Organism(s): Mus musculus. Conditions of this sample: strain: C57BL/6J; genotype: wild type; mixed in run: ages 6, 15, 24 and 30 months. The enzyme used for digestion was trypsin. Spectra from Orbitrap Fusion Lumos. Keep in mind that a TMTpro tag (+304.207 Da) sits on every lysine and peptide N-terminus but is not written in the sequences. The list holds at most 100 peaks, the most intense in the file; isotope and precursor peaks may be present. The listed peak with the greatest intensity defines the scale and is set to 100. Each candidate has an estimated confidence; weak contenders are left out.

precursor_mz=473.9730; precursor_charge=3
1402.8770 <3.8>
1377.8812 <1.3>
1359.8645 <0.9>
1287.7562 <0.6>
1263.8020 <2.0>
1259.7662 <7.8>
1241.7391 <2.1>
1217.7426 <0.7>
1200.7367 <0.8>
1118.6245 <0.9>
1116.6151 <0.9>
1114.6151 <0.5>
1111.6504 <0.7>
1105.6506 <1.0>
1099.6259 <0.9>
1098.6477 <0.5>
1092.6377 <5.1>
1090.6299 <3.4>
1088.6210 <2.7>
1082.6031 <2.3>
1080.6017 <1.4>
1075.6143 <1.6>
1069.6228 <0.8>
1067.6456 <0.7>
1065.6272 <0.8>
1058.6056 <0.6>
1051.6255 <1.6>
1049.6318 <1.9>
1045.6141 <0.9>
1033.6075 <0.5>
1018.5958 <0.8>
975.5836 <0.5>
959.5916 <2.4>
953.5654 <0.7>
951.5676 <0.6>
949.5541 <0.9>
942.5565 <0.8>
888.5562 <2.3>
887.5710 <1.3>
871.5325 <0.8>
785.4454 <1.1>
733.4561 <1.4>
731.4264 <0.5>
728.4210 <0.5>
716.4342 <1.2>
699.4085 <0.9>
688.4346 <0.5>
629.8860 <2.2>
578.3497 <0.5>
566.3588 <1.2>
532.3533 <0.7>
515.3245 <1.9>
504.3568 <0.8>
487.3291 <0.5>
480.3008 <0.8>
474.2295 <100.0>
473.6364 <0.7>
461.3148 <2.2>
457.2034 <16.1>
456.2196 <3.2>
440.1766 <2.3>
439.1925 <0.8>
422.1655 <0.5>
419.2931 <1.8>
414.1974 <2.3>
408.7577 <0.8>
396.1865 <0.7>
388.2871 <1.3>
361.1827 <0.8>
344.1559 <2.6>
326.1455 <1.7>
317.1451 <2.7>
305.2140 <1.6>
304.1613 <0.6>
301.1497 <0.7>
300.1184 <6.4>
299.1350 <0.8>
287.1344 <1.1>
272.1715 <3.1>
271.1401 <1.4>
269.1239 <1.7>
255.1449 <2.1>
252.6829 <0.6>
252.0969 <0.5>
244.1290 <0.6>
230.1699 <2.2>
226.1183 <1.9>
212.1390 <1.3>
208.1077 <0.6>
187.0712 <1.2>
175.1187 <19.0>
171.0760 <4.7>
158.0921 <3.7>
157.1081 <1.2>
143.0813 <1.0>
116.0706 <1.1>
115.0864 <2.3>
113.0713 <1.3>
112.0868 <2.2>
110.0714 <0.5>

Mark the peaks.
- y1, 175.12
- y5, 888.56
- y6, 959.59
- y6++, 480.30
- b1, 461.31
- b2, 532.35
- b4, 716.43
- y1-H2O, 157.11
- y1-NH3, 158.09
- y5-NH3, 871.53
- b2-NH3, 515.32
- b4-NH3, 699.41
- a2, 504.36
- imm R-NH3, 112.09
- intact tag, 305.21

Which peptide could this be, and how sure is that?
{"RAPSPKR": 0.85, "other": 0.15}

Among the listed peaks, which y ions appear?
y1, y5 and y6.

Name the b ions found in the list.
b1, b2 and b4.